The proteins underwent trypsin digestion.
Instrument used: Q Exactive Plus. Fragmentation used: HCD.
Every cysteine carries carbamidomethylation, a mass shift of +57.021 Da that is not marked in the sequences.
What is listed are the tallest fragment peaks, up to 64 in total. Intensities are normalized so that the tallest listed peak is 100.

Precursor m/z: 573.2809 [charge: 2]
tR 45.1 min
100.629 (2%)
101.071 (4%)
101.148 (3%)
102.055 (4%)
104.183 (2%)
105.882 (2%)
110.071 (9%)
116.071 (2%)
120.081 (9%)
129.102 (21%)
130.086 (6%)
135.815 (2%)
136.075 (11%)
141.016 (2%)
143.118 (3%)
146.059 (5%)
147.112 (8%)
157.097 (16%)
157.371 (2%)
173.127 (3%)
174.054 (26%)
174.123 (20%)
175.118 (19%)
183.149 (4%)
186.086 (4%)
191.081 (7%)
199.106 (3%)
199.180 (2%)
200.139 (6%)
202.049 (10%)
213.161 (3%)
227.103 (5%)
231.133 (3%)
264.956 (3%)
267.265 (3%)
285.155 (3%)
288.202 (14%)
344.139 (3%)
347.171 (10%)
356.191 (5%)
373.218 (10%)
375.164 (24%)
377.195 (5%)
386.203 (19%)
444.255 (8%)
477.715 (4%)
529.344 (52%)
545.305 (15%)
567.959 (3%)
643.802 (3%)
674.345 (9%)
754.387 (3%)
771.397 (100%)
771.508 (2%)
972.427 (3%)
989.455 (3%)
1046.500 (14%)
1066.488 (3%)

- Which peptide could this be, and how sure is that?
  #1 VGW[Dioxidation]PETAPTR, probability 0.90

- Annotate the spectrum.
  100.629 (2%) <?>
101.071 (4%) <?>
101.148 (3%) <?>
102.055 (4%) <imm E>
104.183 (2%) <?>
105.882 (2%) <?>
110.071 (9%) <?>
116.071 (2%) <?>
120.081 (9%) <?>
129.102 (21%) <a2>
130.086 (6%) <?>
135.815 (2%) <?>
136.075 (11%) <?>
141.016 (2%) <?>
143.118 (3%) <?>
146.059 (5%) <?>
147.112 (8%) <?>
157.097 (16%) <b2>
157.371 (2%) <?>
173.127 (3%) <?>
174.054 (26%) <?>
174.123 (20%) <?>
175.118 (19%) <y1>
183.149 (4%) <?>
186.086 (4%) <?>
191.081 (7%) <?>
199.106 (3%) <int(PT)>
199.180 (2%) <?>
200.139 (6%) <?>
202.049 (10%) <?>
213.161 (3%) <?>
227.103 (5%) <int(PE)>
231.133 (3%) <?>
264.956 (3%) <?>
267.265 (3%) <?>
285.155 (3%) <?>
288.202 (14%) <?>
344.139 (3%) <?>
347.171 (10%) <a3>
356.191 (5%) <y3-NH3>
373.218 (10%) <y3>
375.164 (24%) <b3>
377.195 (5%) <y7-H2O++>
386.203 (19%) <y7++>
444.255 (8%) <y4>
477.715 (4%) <?>
529.344 (52%) <?>
545.305 (15%) <y5>
567.959 (3%) <?>
643.802 (3%) <?>
674.345 (9%) <y6>
754.387 (3%) <?>
771.397 (100%) <y7>
771.508 (2%) <?>
972.427 (3%) <y8-NH3>
989.455 (3%) <y8>
1046.500 (14%) <y9>
1066.488 (3%) <?>